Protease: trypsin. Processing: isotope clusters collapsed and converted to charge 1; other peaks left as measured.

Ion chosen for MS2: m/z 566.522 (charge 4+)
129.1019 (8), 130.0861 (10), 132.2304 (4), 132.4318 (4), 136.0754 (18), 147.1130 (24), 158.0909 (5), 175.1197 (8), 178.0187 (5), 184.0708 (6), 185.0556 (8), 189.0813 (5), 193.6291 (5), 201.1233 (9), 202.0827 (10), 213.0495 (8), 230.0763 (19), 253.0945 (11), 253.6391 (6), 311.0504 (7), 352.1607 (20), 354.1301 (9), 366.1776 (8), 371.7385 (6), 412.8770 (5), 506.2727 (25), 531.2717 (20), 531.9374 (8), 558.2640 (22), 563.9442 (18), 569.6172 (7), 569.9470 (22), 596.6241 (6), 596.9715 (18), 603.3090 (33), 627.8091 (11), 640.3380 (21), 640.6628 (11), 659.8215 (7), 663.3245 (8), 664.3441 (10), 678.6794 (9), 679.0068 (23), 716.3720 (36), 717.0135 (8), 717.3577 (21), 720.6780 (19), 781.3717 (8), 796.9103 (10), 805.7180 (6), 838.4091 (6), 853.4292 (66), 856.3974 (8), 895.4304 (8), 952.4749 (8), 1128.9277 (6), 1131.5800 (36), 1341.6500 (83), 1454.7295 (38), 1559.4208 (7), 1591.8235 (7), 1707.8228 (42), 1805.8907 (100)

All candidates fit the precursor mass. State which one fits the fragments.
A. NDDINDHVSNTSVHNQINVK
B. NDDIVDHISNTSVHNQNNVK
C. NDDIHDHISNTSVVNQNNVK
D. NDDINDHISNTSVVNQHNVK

Candidate B. Matched b and y ions stand at 6 for A, 14 for B, 7 for C and 6 for D.

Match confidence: firm
Fragment annotation: y(1)-H2O+ at 129.1019, y(1)-NH3+ at 130.0861, y(1)+ at 147.1130, internal IS at 201.1233, a(2)+ at 202.0827, b(2)-NH3+ at 213.0495, b(2)+ at 230.0763, internal DH at 253.0945, internal VDH at 352.1607, internal DHI at 366.1776, y(14)+++ at 531.2717, y(15)+++ at 569.6172, y(11)++ at 627.8091, y(17)+++ at 640.3380, y(18)+++ at 678.6794, y(6)+ at 716.3720, y(19)+++ at 717.0135, y(7)+ at 853.4292, y(12)+ at 1341.6500, y(13)+ at 1454.7295, y(14)+ at 1591.8235, y(16)+ at 1805.8907